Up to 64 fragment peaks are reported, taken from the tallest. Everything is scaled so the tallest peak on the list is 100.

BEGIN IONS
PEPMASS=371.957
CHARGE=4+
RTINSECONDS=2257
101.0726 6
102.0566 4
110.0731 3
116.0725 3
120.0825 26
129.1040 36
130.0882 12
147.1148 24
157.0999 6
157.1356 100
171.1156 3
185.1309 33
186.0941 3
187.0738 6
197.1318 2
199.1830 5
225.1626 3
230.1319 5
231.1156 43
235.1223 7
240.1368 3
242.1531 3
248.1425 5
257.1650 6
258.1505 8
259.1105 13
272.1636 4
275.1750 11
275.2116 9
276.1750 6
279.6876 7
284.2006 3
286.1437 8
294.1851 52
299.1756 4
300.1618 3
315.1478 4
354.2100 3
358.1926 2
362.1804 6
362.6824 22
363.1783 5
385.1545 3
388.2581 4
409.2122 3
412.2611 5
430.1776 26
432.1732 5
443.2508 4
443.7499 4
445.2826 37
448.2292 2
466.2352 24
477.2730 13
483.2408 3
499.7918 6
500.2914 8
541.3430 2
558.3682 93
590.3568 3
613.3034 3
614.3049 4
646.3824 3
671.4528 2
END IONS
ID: APHFTLNNLSDKK (probable, 90%)
Modifications: none
Calculated mass: 1483.7783 Da
Explained intensity: 17%
Cleavages seen: 4 of 12
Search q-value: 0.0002
Source protein: Thiol peroxidase (tpx, A0AAW9K8T2)
Position in protein: 23-35
Explained peaks: {"imm H": 110.0731, "imm F": 120.0825, "y1-H2O": 129.1040, "y1-NH3": 130.0882, "y1": 147.1148, "y4-H2O++": 230.1319, "y2": 275.2116, "b8++": 448.2292, "y4": 477.2730, "y5": 590.3568}

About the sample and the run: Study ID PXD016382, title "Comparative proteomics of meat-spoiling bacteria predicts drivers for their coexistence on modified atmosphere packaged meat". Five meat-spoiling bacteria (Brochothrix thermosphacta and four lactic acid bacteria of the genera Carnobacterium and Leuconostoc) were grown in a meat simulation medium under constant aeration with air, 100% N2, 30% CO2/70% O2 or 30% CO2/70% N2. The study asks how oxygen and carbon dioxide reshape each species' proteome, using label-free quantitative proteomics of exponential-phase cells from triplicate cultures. Sample details: material: bacterial cells; medium: meat simulation medium; time: exponential growth phase. The proteins were cleaved with trypsin. The instrument was Q Exactive HF-X, and the fragmentation method was HCD.